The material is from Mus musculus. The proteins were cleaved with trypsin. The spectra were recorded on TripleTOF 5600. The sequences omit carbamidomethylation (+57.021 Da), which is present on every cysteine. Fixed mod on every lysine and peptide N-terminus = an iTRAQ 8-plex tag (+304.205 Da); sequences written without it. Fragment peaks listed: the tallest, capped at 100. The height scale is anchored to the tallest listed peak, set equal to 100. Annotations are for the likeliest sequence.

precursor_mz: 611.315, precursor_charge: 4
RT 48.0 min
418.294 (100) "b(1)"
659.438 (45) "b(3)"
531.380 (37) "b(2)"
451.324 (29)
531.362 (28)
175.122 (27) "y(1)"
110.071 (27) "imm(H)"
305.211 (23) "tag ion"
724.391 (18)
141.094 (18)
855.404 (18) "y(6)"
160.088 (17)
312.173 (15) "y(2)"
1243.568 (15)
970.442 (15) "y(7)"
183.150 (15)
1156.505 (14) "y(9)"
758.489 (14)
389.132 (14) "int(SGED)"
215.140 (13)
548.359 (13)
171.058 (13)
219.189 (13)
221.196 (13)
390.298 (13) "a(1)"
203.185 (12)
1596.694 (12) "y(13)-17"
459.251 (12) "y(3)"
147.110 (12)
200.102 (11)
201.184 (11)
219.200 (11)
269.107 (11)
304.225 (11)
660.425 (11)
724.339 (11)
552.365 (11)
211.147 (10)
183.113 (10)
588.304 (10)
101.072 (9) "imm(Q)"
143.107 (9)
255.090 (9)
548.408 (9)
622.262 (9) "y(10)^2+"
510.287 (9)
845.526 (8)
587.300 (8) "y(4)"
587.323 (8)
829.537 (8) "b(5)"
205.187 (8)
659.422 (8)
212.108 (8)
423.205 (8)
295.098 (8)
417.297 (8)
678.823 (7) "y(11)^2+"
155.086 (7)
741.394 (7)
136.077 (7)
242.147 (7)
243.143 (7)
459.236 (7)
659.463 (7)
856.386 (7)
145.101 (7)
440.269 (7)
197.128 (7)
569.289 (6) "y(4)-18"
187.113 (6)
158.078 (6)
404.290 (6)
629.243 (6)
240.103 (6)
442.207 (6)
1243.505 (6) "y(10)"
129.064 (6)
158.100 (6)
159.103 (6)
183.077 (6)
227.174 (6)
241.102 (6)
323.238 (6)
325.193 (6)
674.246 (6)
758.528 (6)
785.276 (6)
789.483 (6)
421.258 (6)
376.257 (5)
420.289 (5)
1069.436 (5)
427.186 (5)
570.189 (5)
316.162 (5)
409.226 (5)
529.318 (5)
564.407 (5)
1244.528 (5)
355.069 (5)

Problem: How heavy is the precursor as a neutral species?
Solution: The calculation (m/z − 1.00728) × 4 returns 2441.231 Da.

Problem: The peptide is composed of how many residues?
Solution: A total of 18 residues.

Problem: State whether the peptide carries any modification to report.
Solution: The answer is no.

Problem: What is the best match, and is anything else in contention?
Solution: ILQVAQELSGEDMHQFHR - 0.99

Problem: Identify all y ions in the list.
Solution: y1, y2, y3, y4, y6, y7, y9, y10 and y11.

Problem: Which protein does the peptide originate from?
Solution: Translin-associated protein X (Tsnax, Q9QZE7), residues 101 to 118.

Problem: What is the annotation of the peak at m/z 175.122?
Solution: Ion y(1) is the peak at m/z 175.122: the last residue (R), charge 1+.

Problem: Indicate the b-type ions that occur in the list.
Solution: b1, b2, b3 and b5.